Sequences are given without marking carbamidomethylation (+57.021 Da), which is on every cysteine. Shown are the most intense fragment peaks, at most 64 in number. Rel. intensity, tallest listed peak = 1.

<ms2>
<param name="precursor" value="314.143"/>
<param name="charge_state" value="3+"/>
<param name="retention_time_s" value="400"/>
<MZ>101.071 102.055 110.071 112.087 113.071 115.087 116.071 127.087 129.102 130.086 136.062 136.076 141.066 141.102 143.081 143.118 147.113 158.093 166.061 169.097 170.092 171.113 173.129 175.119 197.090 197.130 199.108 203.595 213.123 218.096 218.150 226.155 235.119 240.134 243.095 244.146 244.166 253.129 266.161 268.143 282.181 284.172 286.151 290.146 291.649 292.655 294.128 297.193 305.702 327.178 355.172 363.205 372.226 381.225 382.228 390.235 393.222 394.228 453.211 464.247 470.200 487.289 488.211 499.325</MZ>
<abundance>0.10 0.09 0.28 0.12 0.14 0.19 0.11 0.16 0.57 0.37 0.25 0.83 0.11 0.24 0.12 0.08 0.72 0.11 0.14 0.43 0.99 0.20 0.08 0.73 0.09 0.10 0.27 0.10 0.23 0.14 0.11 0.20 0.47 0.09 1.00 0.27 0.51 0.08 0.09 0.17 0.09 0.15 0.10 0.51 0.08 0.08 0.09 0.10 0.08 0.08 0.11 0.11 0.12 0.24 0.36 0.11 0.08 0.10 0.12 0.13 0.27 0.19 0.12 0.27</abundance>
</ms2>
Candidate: ERSDYDR 0.90
Chemical formula: C37H57N13O16 | Theoretical neutral mass: 939.4046 Da | Explained intensity: 22% | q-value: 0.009 | Order not shown by the fragments: E1-R2, S3-D4
Marked peaks:
ion	m/z
a1	102.055
R-NH3 immonium	112.087
Y immonium	136.076
y1-NH3	158.093
y1	175.119
b2-H2O	268.143
b2	286.151
y2	290.146
b3-H2O	355.172
y3	453.211
b4-H2O	470.200
b4	488.211

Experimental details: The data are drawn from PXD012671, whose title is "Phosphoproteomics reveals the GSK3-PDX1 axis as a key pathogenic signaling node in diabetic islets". Species listed for the study: Homo sapiens and Mus musculus. Experimental condition: material: pancreatic islets. The digestion used trypsin. Mass spectrometer Q Exactive, fragmentation HCD.